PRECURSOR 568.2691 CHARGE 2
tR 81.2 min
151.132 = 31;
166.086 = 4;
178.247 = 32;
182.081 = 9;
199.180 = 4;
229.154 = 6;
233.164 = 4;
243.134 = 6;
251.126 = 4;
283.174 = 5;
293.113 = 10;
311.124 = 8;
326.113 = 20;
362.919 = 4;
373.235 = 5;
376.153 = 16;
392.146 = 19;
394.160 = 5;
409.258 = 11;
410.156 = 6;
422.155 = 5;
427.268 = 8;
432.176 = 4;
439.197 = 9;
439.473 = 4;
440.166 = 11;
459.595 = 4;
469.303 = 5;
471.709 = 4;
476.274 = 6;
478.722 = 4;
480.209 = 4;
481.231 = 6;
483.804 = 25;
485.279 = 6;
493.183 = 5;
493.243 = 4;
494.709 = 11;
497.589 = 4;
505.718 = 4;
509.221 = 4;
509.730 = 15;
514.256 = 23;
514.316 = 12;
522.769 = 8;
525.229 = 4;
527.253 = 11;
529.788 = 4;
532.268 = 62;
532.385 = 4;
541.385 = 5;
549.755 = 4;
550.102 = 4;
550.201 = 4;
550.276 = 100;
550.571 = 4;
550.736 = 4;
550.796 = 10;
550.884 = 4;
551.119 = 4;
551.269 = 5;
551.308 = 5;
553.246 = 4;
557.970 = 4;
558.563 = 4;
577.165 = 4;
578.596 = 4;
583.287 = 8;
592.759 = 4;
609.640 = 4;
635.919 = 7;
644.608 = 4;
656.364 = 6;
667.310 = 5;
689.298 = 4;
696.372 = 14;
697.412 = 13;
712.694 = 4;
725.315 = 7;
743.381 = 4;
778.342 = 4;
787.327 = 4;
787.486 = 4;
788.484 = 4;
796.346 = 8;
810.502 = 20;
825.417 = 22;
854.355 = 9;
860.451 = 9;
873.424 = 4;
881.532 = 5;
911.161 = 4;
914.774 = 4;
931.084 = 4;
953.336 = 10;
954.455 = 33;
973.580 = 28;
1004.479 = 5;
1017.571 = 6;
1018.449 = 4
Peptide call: APIDWIEEY 90%
Mass error: +0.3 ppm | Matched intensity: 14% | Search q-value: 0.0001 | Protein: Alpha-1,3/1,6-mannosyltransferase ALG2 (ALG2, Q9H553) | Location: 157-165 | Taxon: Homo sapiens
Fragment assignments: 182.081 y1+ | 311.124 y2+ | 440.166 y3+ | 553.246 y4+ | 854.355 y6+ | 583.287 b5+ | 696.372 b6+ | 825.417 b7+ | 954.455 b8+ | 293.113 y2-H2O+ | 422.155 y3-H2O+

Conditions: Species: Homo sapiens. Recorded for this sample: material: CD34-enriched hematopoietic progenitor cells from mobilized blood; clinical group: benign (no hematological malignancy); extract: HLA class I peptides (W6/32 immunoaffinity); method: nano-LC-MS/MS, Orbitrap Fusion Lumos, CID, positive. The analysis was done without digesting the sample with a protease. Ion dissociation was performed by CID.